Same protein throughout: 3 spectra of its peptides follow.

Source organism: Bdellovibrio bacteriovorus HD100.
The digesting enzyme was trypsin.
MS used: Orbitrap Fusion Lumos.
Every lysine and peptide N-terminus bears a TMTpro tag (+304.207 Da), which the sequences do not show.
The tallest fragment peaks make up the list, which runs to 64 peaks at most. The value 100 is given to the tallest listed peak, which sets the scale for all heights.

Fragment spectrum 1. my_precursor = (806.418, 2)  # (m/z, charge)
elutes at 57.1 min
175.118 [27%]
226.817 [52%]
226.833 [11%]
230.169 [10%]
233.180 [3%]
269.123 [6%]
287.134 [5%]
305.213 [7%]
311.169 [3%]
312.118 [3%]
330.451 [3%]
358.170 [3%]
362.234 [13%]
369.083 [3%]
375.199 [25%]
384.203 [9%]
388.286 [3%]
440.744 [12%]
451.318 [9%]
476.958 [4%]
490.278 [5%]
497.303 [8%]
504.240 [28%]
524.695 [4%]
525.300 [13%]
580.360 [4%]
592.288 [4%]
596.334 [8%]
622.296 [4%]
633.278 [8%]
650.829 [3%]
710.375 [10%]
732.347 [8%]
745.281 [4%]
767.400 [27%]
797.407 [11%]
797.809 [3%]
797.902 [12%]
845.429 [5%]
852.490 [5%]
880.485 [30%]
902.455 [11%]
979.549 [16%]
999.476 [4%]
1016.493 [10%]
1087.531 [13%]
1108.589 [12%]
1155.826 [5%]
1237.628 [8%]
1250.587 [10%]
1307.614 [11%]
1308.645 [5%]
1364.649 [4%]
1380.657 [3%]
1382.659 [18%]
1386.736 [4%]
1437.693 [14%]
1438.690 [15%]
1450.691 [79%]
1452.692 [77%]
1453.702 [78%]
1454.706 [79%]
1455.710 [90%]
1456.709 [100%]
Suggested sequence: GYANGLVEEAER (confident)
Annotation:
y1 175.118
y2-NH3 287.134
intact tag 305.213
y3-NH3 358.170
b1 362.234
y3 375.199
a2 497.303
y4 504.240
b2 525.300
b3 596.334
y5 633.278
b4 710.375
y6 732.347
b5 767.400
precursor-H2O^2 797.407
precursor-NH3^2 797.902
y7 845.429
a6 852.490
b6 880.485
y8 902.455
b7 979.549
y9-NH3 999.476
y9 1016.493
y10 1087.531
b8 1108.589
b9 1237.628
y11 1250.587
b11 1437.693
b11 isotope 1438.690

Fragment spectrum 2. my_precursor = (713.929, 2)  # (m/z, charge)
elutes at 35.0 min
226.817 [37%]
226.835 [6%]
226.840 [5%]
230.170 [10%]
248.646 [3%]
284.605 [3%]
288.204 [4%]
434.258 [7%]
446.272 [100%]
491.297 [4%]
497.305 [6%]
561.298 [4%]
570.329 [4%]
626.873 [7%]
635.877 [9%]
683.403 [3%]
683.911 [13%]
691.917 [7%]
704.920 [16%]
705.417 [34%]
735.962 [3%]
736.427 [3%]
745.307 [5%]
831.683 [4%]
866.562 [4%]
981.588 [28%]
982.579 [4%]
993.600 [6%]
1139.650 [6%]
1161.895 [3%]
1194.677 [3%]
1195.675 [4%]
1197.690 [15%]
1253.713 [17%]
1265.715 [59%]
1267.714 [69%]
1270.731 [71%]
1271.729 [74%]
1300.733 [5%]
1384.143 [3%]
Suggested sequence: EKDGTLR (fairly confident)
Annotation:
y2 288.204
b1 434.258
y4 446.272
y6^2 497.305
y5 561.298
b5^2 570.329
b6^2 626.873
precursor-H2O^2 704.920
precursor-NH3^2 705.417
b2 866.562
b3 981.588
y6 993.600
b5 1139.650

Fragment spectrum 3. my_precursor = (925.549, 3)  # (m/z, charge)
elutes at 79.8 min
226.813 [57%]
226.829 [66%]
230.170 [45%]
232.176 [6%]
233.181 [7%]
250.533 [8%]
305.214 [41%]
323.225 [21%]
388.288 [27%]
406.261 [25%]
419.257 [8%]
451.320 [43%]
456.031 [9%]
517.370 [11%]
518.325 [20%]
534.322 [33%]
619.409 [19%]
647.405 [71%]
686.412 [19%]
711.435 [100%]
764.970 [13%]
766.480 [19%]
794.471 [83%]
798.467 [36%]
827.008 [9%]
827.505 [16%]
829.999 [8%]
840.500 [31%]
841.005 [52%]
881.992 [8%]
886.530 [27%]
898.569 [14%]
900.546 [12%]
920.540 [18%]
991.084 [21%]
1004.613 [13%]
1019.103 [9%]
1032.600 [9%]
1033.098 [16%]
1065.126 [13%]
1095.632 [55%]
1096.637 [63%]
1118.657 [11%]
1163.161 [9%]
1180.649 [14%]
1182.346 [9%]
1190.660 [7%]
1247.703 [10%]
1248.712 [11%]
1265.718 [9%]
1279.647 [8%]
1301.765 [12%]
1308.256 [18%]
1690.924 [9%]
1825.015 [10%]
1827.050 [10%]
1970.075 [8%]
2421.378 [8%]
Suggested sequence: TQLFPLNEKPSLSPYK (confident)
Annotation:
intact tag 305.214
b1 406.261
y1 451.320
b2 534.322
a3 619.409
b3 647.405
y3 711.435
a4 766.480
b4 794.471
y4 798.467
b9^2 840.500
b9^2 isotope 841.005
int(PLNEK) 886.530
y12^2 991.084
b6 1004.613
b13^2 1032.600
b13^2 isotope 1033.098
y7 1095.632
y7 isotope 1096.637
b7 1118.657
b8 1247.703
b8 isotope 1248.712

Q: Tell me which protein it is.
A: Uncharacterized protein (Bd2386, Q6MKK2).

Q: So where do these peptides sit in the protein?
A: TQLFPLNEKPSLSPYK (2-17), GYANGLVEEAER (32-43), EKDGTLR (57-63).

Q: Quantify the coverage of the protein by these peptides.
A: 35 of 430 amino acid residues (8%).